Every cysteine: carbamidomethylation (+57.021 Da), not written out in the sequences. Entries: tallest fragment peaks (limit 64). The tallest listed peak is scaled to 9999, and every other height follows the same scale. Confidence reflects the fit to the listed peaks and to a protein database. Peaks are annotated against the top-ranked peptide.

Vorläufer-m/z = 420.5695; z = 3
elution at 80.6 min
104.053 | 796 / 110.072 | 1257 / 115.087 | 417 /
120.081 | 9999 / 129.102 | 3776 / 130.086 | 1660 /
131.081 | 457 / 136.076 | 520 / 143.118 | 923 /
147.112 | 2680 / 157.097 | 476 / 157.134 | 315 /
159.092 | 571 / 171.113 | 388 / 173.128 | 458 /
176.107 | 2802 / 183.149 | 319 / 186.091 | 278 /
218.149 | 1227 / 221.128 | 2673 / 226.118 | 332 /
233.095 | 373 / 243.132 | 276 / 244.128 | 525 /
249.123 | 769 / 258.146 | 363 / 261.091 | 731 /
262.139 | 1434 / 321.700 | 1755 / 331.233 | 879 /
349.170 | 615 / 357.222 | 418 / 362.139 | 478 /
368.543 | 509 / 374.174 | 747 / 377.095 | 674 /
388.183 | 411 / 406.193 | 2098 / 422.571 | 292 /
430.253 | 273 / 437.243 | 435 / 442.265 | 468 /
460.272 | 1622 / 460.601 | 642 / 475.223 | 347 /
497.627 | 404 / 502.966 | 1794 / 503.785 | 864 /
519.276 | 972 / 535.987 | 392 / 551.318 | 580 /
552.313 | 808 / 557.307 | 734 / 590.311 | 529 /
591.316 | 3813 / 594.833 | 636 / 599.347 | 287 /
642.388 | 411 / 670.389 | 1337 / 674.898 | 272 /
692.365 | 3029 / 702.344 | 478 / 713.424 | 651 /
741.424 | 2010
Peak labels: y1 147.11, y2 262.14, y3 349.17, y4 406.19, y5 519.28, y6 590.31, y10²⁺ 551.32, y11²⁺ 594.83, b5 557.31, b6 670.39, b7 741.42, y1-H2O 129.10, y1-NH3 130.09, y2-H2O 244.13, y4-H2O 388.18, a2 131.08, a6 642.39, a7 713.42, int LGS 258.15, int SLR 357.22
Putative peptide: ASLRELALGSN[Deamidated]K
Conf.: firm, 99%
PTMs: deamidation on N11; Chemical formula: C53H94N16O19; Monoisotopic mass: 1258.6881 Da; Intensity explained: 32%; Backbone bonds with an ion: 9 of 11; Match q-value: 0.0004; Protein's organism: Homo sapiens; Observed mass: 1258.687 Da

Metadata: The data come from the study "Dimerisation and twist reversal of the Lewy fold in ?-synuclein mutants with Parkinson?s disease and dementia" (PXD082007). The sample was obtained from Homo sapiens. The digestion used trypsin. Fragmentation was carried out by HCD.